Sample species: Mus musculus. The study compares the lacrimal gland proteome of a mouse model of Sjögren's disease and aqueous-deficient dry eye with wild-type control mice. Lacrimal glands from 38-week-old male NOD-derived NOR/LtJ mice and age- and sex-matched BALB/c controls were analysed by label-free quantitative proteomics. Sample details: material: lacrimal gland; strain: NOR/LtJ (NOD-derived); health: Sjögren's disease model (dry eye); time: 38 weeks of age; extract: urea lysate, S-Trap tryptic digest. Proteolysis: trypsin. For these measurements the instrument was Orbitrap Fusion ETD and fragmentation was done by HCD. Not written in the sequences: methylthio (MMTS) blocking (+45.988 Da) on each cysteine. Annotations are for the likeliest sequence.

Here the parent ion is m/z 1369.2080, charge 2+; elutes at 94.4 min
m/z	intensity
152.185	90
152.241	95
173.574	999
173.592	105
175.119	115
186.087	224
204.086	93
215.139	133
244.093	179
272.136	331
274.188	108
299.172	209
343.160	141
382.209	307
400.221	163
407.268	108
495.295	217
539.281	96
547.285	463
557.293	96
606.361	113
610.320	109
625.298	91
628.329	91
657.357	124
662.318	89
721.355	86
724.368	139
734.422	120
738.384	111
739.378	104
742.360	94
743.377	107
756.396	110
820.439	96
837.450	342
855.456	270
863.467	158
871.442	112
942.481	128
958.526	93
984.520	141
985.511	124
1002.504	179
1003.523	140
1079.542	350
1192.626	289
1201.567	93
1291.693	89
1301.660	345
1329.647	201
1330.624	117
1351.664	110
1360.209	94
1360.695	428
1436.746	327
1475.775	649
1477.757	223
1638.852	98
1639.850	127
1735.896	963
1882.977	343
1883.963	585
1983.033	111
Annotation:
- b2, 186.087
- int. LT, 215.139
- int. DQ, 244.093
- b3, 299.172
- int. DQV, 343.160
- b4-H2O, 382.209
- b4, 400.221
- y3, 407.268
- b5-H2O, 495.295
- y5, 606.361
- b6-H2O, 610.320
- b6, 628.329
- y6, 734.422
- y13 2+, 738.384
- b7, 756.396
- b8-H2O, 837.450
- b8, 855.456
- y7, 863.467
- b9-H2O, 984.520
- b9-NH3, 985.511
- y9, 1079.542
- y10, 1192.626
- y11, 1291.693
- parent-H2O 2+, 1360.209
- parent-NH3 2+, 1360.695
- y13, 1475.775
- y14, 1638.852
- y14 isotope, 1639.850
- y15, 1735.896
- y16, 1882.977
Possible peptides:
- GQLTIDQVFPYPSVLSEEQAQFLK | 99%
Chemical formula: C126H193N29O39
Calculated monoisotopic mass: 2736.4010 Da
Error: +0.1 ppm
Matched intensity: 52%
Bond coverage: 16 of 23
Taxon: Mus musculus